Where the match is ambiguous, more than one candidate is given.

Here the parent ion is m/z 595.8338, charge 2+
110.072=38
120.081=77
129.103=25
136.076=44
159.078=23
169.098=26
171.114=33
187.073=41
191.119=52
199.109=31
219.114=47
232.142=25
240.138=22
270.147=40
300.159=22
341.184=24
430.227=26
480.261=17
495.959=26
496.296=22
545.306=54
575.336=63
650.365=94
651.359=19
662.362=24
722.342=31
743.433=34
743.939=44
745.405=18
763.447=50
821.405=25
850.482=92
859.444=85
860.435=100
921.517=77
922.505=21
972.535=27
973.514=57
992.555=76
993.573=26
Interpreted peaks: y2 232.142, y4 480.261, y6 650.365, y7 763.447, y8 850.482, y9 921.517, y10 992.555, y11^2+ 545.306, b2 199.109, b3 270.147, b4 341.184, y5-H2O 575.336, a2 171.114, AS internal 159.078, PA internal 169.098, PAA internal 240.138, F immonium 120.081
Top candidate: TPAASLGLFTGR
Posterior probability: 99%
Modified residues: none
Formula: C53H87N15O16
Monoisotopic mass: 1189.6455 Da
Bonds covered: 8 of 11
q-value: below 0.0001
From protein: YcaO domain-containing protein (C3Y92_13640, A0A4P6HLY3)
Residues: 394-405
Neutral mass: 1189.653 Da

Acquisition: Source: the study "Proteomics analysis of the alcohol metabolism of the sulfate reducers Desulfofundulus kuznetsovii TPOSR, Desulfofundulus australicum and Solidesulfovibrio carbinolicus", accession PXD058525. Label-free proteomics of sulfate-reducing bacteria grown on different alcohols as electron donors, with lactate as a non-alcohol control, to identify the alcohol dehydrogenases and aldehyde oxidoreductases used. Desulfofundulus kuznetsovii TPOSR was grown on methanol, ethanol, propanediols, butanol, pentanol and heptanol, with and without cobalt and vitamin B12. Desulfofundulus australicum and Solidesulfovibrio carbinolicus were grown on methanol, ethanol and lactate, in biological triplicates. Conditions of this sample: material: cells; genotype: wild type; treatment: electron donor: ethanol; dose: 20 mM; medium: sulfate basal medium with cobalt and vitamin B12; time: mid-exponential phase. Enzyme: trypsin. Instrument and fragmentation method: Orbitrap Exploris 480, HCD.